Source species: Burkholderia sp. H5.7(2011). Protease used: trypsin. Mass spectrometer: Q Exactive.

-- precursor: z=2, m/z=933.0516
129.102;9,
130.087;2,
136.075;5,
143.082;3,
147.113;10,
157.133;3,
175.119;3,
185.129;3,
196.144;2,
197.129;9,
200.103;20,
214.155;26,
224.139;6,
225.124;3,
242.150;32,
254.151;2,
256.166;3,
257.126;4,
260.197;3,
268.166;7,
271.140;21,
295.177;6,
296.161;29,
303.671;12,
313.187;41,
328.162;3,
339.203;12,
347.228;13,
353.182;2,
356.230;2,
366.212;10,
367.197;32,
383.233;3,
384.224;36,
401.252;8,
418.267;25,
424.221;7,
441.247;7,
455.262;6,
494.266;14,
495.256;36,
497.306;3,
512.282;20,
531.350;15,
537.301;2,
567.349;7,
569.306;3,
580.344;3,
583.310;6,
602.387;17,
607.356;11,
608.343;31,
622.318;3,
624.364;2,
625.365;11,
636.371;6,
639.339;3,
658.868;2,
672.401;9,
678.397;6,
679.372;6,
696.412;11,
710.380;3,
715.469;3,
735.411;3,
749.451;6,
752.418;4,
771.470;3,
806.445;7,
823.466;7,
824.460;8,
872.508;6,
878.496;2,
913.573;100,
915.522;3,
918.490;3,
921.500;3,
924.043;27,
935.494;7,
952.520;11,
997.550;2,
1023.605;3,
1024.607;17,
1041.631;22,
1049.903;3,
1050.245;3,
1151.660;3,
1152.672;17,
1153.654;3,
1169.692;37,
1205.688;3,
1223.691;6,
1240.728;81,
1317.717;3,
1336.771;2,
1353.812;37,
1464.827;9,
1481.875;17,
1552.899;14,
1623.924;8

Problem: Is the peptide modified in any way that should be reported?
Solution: No reportable modification.

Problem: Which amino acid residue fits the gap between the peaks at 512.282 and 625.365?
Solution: The interval measures 113.083 and matches leucine or isoleucine (L/I), residue mass 113.084.

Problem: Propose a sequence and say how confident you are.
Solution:
1. QLAAQLAQQPTLAIASIK (confidence 0.99)

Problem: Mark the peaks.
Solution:
* 129.102 = y1-H2O
* 130.087 = y1-NH3
* 143.082 = internal AA
* 147.113 = y1
* 157.133 = internal LA-CO
* 185.129 = internal LA
* 200.103 = internal AQ
* 214.155 = a2
* 224.139 = b2-H2O
* 225.124 = b2-NH3
* 242.150 = b2
* 256.166 = internal LAA
* 257.126 = internal QQ
* 260.197 = y2
* 271.140 = internal AAQ
* 295.177 = b3-H2O
* 296.161 = b3-NH3
* 313.187 = b3
* 328.162 = internal AQQ
* 347.228 = y3
* 356.230 = a4
* 366.212 = b4-H2O
* 367.197 = b4-NH3
* 384.224 = b4
* 418.267 = y4
* 441.247 = internal QLAQ
* 494.266 = b5-H2O
* 495.256 = b5-NH3
* 512.282 = b5
* 531.350 = y5
* 567.349 = internal PTLAIA
* 602.387 = y6
* 607.356 = b6-H2O
* 608.343 = b6-NH3
* 625.365 = b6
* 678.397 = b7-H2O
* 679.372 = b7-NH3
* 696.412 = b7
* 715.469 = y7
* 806.445 = b8-H2O
* 824.460 = b8
* 913.573 = y9
* 924.043 = p-H2O 2+
* 935.494 = b9-NH3
* 952.520 = b9
* 1024.607 = y10-NH3
* 1041.631 = y10
* 1152.672 = y11-NH3
* 1169.692 = y11
* 1223.691 = y12-NH3
* 1240.728 = y12
* 1317.717 = b13-NH3
* 1336.771 = y13-NH3
* 1353.812 = y13
* 1464.827 = y14-NH3
* 1481.875 = y14
* 1552.899 = y15
* 1623.924 = y16

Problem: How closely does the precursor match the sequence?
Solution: The calculated m/z is 933.0464, so the error is +5.6 ppm.